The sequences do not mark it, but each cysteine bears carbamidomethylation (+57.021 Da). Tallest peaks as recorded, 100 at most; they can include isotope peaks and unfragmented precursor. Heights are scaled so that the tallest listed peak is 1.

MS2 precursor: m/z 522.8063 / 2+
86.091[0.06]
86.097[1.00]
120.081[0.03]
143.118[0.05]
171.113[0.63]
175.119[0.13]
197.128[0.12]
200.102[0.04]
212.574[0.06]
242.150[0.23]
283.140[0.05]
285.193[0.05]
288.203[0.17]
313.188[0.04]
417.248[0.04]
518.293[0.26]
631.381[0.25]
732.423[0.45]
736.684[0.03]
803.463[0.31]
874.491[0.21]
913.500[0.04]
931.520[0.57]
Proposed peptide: IGAATLTELR (very high, 99%)
Chemical formula: C45H81N13O15; Monoisotopic mass: 1043.5975 Da; Mass error: +0.5 ppm; Explained intensity: 92%; Protein: DNA polymerase I (polA, A0A4Y4B5C0); Residues: 346-355; Observed mass: 1043.598 Da
Fragment annotation:
175.119	y1
288.203	y2
417.248	y3
518.293	y4
631.381	y5
732.423	y6
803.463	y7
874.491	y8
931.520	y9
171.113	b2
242.150	b3
313.188	b4
143.118	a2
285.193	a4
200.102	int. GAA
86.097	Imm-L/I

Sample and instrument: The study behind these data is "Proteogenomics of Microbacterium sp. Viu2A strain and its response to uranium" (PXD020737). The sample analysed here came from Microbacterium sp. Recorded for this sample: strain: Viu2A. Cleavage enzyme: trypsin. The instrument was Q Exactive HF.